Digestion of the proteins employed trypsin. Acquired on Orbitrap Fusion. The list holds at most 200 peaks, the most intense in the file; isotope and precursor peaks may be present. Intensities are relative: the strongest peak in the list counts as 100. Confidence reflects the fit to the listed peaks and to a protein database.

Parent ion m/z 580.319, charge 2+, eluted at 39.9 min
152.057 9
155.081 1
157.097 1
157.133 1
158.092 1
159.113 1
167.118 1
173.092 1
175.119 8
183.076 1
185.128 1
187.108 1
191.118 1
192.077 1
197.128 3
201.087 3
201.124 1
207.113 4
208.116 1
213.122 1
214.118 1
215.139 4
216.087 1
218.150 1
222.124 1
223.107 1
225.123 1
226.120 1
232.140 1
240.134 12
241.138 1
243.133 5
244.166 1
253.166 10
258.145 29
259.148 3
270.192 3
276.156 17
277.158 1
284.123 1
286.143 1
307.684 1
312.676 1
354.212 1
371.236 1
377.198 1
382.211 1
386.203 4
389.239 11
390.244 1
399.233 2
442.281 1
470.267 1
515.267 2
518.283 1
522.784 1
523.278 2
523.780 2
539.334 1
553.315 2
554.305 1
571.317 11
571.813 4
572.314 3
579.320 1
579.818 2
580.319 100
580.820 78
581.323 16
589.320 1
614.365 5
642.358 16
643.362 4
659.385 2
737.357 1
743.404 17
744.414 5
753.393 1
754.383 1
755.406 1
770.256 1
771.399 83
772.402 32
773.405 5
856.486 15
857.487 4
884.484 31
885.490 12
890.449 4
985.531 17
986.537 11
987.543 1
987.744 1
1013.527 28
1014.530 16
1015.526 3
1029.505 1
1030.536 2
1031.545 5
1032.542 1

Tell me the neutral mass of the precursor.
Applying (m/z − 1.00728) × 2 yields 1158.623 Da.

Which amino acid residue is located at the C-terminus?
Lysine (K)

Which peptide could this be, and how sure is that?
LREATAELEK
Confidence in the match: 0.99

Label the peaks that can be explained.
mz,ion
276.16,y2
389.24,y3
518.28,y4
589.32,y5
890.45,y8
523.78,y9^2+
270.19,b2
399.23,b3
571.32,b5
642.36,b6
771.40,b7
386.20,b7^2+
884.48,b8
1013.53,b9
258.15,y2-H2O
515.27,y9-NH3^2+
253.17,b2-NH3
382.21,b3-NH3
553.32,b5-H2O
312.68,b6-H2O^2+
753.39,b7-H2O
377.20,b7-H2O^2+
371.24,a3
614.37,a6
743.40,a7
856.49,a8
985.53,a9
580.32,p^2+
155.08,int(AT-H2O)
173.09,int(AT)
183.08,int(EA-H2O)
201.09,int(EA)
215.14,int(EL-CO)
225.12,int(EL-H2O)
243.13,int(EL)
259.15,y2-H2O isotope
277.16,y2 isotope
390.24,y3 isotope
580.82,p^2+ isotope
581.32,p^2+ 2nd isotope
643.36,b6 isotope
744.41,a7 isotope
772.40,b7 isotope
773.41,b7 2nd isotope
857.49,a8 isotope
885.49,b8 isotope
986.54,a9 isotope
987.54,a9 2nd isotope
1014.53,b9 isotope
1015.53,b9 2nd isotope

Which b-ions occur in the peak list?
b2, b3, b5, b6, b7, b8 and b9.

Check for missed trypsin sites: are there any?
1 found, after R2.

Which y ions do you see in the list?
y2, y3, y4, y5, y8 and y9.